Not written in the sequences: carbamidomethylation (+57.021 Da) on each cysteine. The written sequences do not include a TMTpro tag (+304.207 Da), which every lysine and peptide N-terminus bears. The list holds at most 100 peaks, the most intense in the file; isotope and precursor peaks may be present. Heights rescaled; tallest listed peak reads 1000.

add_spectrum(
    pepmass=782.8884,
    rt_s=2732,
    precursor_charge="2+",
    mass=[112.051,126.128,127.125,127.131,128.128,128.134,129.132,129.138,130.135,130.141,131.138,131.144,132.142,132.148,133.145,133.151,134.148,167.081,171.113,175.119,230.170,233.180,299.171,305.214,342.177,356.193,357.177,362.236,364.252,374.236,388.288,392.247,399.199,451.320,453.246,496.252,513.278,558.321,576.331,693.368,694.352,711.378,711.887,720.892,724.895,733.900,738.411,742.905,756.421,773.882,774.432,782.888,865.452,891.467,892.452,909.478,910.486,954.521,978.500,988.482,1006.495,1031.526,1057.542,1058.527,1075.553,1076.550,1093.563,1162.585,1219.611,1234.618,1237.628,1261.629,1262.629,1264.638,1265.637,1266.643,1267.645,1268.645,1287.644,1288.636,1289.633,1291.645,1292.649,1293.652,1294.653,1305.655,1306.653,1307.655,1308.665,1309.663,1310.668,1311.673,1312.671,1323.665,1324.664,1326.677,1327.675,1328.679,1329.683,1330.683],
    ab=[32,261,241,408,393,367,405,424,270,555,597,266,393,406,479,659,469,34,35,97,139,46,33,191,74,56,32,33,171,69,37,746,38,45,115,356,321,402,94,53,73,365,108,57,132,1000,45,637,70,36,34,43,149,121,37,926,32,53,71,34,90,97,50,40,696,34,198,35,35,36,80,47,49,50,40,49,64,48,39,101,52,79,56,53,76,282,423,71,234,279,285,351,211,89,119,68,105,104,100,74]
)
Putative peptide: SPS(+79.97)PTPTPGPSR
Match confidence: 99%
Modifications: phosphorylation on S3; Monoisotopic mass: 1563.7619 Da; Error: +0.2 ppm; Matched intensity: 67%; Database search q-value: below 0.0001; Protein's organism: Homo sapiens; Precursor neutral mass: 1563.762 Da; Residues the ladder does not order: P2-S3, P4-T5, P6-T7, P8-S11
Identified fragments:
- 733.90: prec-H3PO4++
- 909.48: y9+
- 392.25: b1+
- 1075.55: y11-H3PO4+
- 133.15: reporter ion
- 131.14: reporter ion
- 130.14: reporter ion
- 133.15: reporter ion
- 134.15: reporter ion
- 129.14: reporter ion
- 127.13: reporter ion
- 132.15: reporter ion
- 129.13: reporter ion
- 558.32: b3-H3PO4+
- 128.13: reporter ion
- 132.14: reporter ion
- 128.13: reporter ion
- 711.38: y7+
- 496.25: y5-NH3+
- 513.28: y5+
- 130.14: reporter ion
- 131.14: reporter ion
- 126.13: reporter ion
- 127.13: reporter ion
- 305.21: tag ion
- 364.25: a1+
- 891.47: y9-H2O+
- 175.12: y1+
- 342.18: y3-NH3+
- 694.35: y7-NH3+
- 978.50: y10-H3PO4+
- 756.42: b5-H3PO4+
- 356.19: y7++
- 693.37: y7-H2O+
- 954.52: b7-H3PO4+
- 782.89: prec++
- 399.20: y4-NH3+
- 892.45: y9-NH3+
- 773.88: prec-H2O++
- 1076.55: y11-H3PO4+ isotope
- 910.49: y9+ isotope

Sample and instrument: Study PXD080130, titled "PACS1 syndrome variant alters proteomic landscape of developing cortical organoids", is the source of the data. Biological source: Homo sapiens. Enzyme used for proteolysis: trypsin. Precursors were fragmented using HCD; instrument: Orbitrap Fusion Lumos.